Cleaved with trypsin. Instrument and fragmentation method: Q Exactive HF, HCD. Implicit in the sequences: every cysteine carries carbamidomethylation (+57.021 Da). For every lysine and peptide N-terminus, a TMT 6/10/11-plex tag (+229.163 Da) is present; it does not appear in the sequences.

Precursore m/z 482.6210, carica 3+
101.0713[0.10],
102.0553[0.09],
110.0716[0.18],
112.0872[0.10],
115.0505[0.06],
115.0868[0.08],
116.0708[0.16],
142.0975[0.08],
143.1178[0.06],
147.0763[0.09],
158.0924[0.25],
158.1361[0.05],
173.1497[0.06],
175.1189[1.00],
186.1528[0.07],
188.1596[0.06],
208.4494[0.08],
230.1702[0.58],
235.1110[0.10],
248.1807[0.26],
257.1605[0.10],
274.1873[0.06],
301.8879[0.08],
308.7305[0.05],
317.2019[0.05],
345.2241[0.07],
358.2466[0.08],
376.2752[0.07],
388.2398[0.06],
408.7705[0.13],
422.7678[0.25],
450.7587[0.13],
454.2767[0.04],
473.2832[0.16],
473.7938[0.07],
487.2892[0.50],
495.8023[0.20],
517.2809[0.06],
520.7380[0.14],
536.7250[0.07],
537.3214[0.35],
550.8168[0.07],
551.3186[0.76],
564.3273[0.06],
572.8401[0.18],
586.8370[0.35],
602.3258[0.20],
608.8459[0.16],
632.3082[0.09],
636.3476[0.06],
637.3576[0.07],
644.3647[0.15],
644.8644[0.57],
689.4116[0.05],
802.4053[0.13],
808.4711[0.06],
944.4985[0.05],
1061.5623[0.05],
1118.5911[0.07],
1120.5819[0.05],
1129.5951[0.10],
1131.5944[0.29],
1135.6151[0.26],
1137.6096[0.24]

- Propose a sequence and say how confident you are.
  GKAEEQAVR - very high

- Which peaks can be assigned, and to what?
  Imm-Q 101.0713
Imm-E 102.0553
Imm-R-NH3 112.0872
y(1)-NH3+ 158.0924
y(1)+ 175.1189
whole tag 230.1702
y(2)-NH3+ 257.1605
y(2)+ 274.1873
y(3)+ 345.2241
b(3)++ 358.2466
b(4)++ 422.7678
y(4)+ 473.2832
b(5)++ 487.2892
b(6)++ 551.3186
b(7)++ 586.8370
y(5)+ 602.3258
y(7)+ 802.4053

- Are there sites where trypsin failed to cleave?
  It contains 1, located after K2.

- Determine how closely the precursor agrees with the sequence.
  The theoretical m/z is 482.6207, which gives an error of +0.6 ppm.

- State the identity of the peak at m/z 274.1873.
  Peak m/z 274.1873 -> y(2)+: the last 2 residues (VR), charge 1+.

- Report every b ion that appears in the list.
  b3, b4, b5, b6 and b7.